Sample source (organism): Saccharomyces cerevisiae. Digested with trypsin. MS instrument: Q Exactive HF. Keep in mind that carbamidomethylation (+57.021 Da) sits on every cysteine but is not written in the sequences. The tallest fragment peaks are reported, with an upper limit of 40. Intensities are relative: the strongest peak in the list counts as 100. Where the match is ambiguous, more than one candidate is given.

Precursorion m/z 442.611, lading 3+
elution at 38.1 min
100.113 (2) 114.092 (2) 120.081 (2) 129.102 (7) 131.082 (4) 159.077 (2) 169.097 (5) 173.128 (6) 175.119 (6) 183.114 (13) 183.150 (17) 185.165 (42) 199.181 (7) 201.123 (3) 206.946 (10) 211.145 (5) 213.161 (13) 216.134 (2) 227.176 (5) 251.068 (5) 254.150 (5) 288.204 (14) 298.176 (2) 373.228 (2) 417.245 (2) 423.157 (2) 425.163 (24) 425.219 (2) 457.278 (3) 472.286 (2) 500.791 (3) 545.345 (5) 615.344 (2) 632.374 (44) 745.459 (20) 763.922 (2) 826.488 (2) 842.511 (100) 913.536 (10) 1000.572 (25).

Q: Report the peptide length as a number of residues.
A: 12 residues in total.

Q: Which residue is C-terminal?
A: R, arginine.

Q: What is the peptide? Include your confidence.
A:
- VLLSAPLSKELR (0.99)

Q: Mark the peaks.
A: 842.511 (y7), 632.374 (y5), 185.165 (a2), 1000.572 (y9), 745.459 (y6), 183.150 (internal-PL-28), 288.204 (y2), 183.114 (internal-LS-18), 213.161 (b2), 913.536 (y8), 199.181 (internal-LL-28), 175.119 (y1), 173.128 (internal-LS-28), 545.345 (y4), 227.176 (internal-LL), 211.145 (internal-PL), 169.097 (internal-AP), 131.082 (internal-SA-28), 457.278 (y8^2), 500.791 (y9^2), 201.123 (internal-LS), 216.134 (internal-SK), 159.077 (internal-SA), 417.245 (y3), 373.228 (y6^2), 298.176 (internal-PLS), 615.344 (y5-17)

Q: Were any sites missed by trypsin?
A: 1 (after K9).

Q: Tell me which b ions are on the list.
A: b2.

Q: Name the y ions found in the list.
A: y1, y2, y3, y4, y5, y6, y7, y8 and y9.